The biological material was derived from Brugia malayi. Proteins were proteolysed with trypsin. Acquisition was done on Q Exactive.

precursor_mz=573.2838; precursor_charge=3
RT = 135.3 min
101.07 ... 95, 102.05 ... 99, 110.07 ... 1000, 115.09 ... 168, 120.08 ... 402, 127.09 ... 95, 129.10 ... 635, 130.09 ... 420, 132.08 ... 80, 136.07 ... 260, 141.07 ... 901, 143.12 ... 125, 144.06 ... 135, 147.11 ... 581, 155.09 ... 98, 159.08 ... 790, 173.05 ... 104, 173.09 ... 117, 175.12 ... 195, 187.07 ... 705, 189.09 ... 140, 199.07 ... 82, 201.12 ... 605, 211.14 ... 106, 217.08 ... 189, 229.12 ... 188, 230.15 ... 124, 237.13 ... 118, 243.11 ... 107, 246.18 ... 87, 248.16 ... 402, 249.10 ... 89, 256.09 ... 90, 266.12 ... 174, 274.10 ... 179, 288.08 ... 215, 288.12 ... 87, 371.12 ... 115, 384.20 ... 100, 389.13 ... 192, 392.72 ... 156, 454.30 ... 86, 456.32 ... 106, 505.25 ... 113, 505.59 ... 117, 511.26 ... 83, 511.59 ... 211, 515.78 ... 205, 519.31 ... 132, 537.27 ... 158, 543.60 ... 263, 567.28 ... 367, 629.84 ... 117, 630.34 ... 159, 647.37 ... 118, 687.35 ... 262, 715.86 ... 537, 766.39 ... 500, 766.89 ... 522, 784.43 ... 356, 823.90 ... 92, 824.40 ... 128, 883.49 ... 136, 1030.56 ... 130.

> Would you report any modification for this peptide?
None.

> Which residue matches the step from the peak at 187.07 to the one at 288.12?
For a gap of 101.05, the match is threonine (T), with residue mass 101.05.

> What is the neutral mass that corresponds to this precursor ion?
The expression (m/z − 1.00728) × 3 evaluates to 1716.830 Da.

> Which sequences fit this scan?
ADTGDDIFVHQTAVTK
Confidence: 0.99
Other candidates: none close

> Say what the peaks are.
101.07 immonium Q | 110.07 immonium H | 120.08 immonium F | 129.10 y1-H2O | 130.09 y1-NH3 | 147.11 y1 | 159.08 a2 | 173.05 GD internal | 173.09 TA internal | 187.07 b2 | 189.09 DT-CO internal | 199.07 DT-H2O internal | 201.12 y4-NH3(2+) | 217.08 DT internal | 229.12 DI internal | 230.15 y2-H2O | 237.13 VH internal | 248.16 y2 | 256.09 DTG-H2O internal | 266.12 HQ internal | 274.10 DTG internal | 288.08 GDD internal | 288.12 b3 | 384.20 y7-NH3(2+) | 389.13 DTGD internal | 392.72 y7(2+) | 511.26 y14(3+) | 515.78 y9(2+) | 519.31 y5 | 567.28 prec-H2O(3+) | 629.84 y11(2+) | 630.34 y6-NH3 | 647.37 y6 | 687.35 y12(2+) | 715.86 y13(2+) | 766.39 y14(2+) | 766.89 y14(2+) 13C | 784.43 y7 | 823.90 y15(2+) | 824.40 y15(2+) 13C | 883.49 y8 | 1030.56 y9